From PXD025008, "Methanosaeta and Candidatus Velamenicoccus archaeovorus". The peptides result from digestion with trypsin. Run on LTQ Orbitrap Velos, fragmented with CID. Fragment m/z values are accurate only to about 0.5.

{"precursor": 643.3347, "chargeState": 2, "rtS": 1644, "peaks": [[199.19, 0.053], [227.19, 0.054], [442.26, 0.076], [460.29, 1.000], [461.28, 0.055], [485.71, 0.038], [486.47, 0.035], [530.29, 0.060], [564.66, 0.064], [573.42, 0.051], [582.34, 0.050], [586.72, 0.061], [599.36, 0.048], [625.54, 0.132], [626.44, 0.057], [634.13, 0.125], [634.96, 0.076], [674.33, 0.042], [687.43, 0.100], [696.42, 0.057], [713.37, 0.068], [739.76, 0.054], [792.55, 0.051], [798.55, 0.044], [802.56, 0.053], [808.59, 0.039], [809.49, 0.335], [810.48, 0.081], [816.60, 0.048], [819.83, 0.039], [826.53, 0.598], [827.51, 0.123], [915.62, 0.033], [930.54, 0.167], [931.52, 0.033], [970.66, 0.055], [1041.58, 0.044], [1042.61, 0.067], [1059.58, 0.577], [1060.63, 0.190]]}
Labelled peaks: y4 (460.29), y5 +I (573.42), y6 +N (687.43), y7 +E (816.60), y8 +N (930.54), y9 +E (1059.58), y9++ (530.29), b2 +II (227.19), b5 +ENE (599.36), b6 +N (713.37), b7 +I (826.53), y9-H2O (1041.58), y9-NH3 (1042.61), b5-NH3 (582.34), b6-NH3 (696.42), b7-H2O (808.59), b7-NH3 (809.49), a2 (199.19), precursor-H2O++ (634.13), y4 13C (461.28), b7-NH3 13C (810.48), b7 13C (827.51), y8 13C (931.52), y9 13C (1060.63)
Putative peptide: IIENENIPTDK
Confidence: confident
Theoretical neutral mass: 1284.6561 Da
Intensity explained: 82%
Backbone bonds with an ion: 6 of 10
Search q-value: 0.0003
Measured neutral mass: 1284.655 Da
Stretches of unproven order: P8-K11